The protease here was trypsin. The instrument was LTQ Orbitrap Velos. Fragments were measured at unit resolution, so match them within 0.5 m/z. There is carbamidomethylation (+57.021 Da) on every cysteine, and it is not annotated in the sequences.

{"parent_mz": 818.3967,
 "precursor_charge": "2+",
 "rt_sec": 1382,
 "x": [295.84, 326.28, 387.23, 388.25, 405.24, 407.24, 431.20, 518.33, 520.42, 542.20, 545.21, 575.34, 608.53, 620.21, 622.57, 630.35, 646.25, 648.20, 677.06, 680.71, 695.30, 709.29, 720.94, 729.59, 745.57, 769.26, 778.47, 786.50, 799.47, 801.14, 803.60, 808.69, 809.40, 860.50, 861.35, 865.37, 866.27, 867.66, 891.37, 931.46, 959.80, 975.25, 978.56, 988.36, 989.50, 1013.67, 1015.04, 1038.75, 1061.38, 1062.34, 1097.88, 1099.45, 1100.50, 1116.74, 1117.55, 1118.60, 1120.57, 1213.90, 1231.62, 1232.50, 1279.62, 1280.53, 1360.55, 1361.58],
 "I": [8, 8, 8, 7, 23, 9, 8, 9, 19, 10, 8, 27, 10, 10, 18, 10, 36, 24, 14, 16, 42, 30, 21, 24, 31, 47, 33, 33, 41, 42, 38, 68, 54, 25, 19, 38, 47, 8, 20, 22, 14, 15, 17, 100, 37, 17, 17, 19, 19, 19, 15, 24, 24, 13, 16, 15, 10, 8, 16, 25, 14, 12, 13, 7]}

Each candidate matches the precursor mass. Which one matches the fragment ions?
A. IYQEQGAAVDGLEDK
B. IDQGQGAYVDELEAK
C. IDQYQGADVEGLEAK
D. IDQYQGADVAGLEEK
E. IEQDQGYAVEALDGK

Candidate D: IDQYQGADVAGLEEK. Match counts for b and y ions: 5 for A, 3 for B, 11 for C, 18 for D and 1 for E.

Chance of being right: 0.99
Explained peaks: [(405.24, "y3"), (518.33, "y4"), (575.34, "y5"), (646.25, "y6"), (745.57, "y7"), (860.50, "y8"), (931.46, "y9"), (988.36, "y10"), (1116.74, "y11"), (1279.62, "y12"), (520.42, "b4"), (648.20, "b5"), (891.37, "b8"), (1061.38, "b10"), (1231.62, "b12"), (1360.55, "b13"), (387.23, "y3-18"), (1099.45, "y11-17"), (630.35, "b5-18"), (620.21, "a5"), (809.40, "parent-18^2"), (989.50, "y10+i"), (1280.53, "y12+i"), (1361.58, "b13+i")]